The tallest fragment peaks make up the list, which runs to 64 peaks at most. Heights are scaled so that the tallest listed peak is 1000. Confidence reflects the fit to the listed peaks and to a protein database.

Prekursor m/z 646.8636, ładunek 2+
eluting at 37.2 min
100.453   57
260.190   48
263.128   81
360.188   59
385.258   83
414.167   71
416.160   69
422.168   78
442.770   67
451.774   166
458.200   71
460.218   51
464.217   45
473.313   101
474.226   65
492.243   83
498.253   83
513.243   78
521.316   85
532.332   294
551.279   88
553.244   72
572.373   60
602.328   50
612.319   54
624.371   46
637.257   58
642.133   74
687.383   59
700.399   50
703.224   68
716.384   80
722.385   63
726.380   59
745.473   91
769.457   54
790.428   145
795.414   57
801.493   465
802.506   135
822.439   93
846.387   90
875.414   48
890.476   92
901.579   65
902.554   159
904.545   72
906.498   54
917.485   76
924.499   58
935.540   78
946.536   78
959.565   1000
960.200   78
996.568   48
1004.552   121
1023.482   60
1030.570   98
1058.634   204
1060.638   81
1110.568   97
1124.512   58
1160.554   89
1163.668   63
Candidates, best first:
1. SFVGTGVLFLPR (0.99)
PTMs: none | Chemical formula: C62H97N15O15 | Theoretical neutral mass: 1291.7289 Da | Precursor error: -12.5 ppm | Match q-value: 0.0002 | Source protein: Amino acid transporter transmembrane domain-containing protein (PDIGIT_LOCUS15174, A0A9W4XSI0) | Position in protein: 365-376 | Protein's organism: Periconia digitata | Precursor neutral mass: 1291.713 Da | Residues the ladder does not order: S1-F2, G6-L8, L10-R12
What each peak is:
- 385.258: y3
- 442.770: y8-H2O++
- 451.774: y8++
- 473.313: internal VLFL
- 474.226: b5-H2O
- 492.243: b5
- 521.316: y10-NH3++
- 532.332: y4
- 801.493: y7
- 890.476: b9-H2O
- 902.554: y8
- 959.565: y9
- 1058.634: y10

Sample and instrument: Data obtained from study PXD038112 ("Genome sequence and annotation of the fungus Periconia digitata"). Origin (species): Periconia digitata. Sample conditions: strain: Y3 (CNCM I-4278); material: mycelium. Digestion: trypsin. These spectra were measured on timsTOF Pro.